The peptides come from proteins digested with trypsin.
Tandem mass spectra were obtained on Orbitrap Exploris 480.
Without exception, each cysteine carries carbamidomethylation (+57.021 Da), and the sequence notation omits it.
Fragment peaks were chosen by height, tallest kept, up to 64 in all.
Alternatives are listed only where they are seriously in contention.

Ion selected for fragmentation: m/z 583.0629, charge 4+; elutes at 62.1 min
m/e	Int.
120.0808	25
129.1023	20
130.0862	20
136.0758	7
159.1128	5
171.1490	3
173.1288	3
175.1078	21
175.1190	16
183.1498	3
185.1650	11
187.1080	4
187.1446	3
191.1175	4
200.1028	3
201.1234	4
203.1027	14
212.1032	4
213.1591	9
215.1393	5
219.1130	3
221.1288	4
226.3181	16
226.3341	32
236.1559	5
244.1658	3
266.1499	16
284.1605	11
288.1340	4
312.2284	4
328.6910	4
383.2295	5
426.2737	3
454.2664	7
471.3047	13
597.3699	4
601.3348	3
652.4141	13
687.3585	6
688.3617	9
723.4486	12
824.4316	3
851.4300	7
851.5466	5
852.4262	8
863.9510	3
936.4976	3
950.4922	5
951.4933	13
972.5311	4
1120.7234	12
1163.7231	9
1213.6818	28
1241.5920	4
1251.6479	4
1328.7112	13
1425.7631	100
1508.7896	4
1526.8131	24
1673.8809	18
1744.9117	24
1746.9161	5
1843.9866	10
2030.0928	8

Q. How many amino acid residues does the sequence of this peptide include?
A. It has 22 residues.

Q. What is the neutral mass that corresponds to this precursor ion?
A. 2328.222 Da, from (m/z − 1.00728) × 4.

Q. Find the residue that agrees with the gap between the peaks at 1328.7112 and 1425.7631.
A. Delta = 97.0519; match: proline (P) (residue mass 97.0528).

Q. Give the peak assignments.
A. y1 = 175.1190, y4 = 471.3047, y4++ = 236.1559, y11 = 1213.6818, y12 = 1328.7112, y13 = 1425.7631, y14 = 1526.8131, y15 = 1673.8809, y16 = 1744.9117, y17 = 1843.9866, y19 = 2030.0928, b2 = 203.1027, y14-H2O = 1508.7896, y16-H2O++ = 863.9510, a2 = 175.1078, internal SV-CO = 159.1128, internal LV-CO = 185.1650, internal SV = 187.1080, internal AF-CO = 191.1175, internal LV = 213.1591, internal AF = 219.1130, internal PSV-H2O = 266.1499, internal PSV = 284.1605, internal PSVV = 383.2295, internal PSVVA = 454.2664, internal PSVVAF = 601.3348, immonium F = 120.0808

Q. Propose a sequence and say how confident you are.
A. TTPSVVAFTPDGERLVGMPAKR
Match confidence: firm

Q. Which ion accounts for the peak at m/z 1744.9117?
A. The ion at m/z 1744.9117 is y16, corresponding to the last 16 residues (AFTPDGERLVGMPAKR), charge 1+.

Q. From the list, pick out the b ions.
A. b2.